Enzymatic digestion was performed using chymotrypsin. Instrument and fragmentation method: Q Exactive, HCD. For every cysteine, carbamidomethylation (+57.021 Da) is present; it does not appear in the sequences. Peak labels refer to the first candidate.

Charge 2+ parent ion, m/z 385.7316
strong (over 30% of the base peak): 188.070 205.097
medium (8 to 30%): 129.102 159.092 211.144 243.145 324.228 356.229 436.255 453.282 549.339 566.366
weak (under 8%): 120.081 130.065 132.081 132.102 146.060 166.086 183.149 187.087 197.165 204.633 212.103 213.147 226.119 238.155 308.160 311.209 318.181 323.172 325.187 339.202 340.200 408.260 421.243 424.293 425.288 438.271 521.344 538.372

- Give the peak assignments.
  y1 205.097, y2 318.181, b4 356.229, b5 453.282, b6 566.366, y1-H2O 187.087, b4-NH3 339.202, b5-NH3 436.255, b6-NH3 549.339, a5 425.288, a6 538.372, internal GVAP 325.187, W immonium 159.092

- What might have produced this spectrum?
  KGVAPLW [fairly confident]

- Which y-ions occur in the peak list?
  y1 and y2.

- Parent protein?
  Solute carrier family 25 member 3 (SLC25A3, Q00325), residues 218 to 224.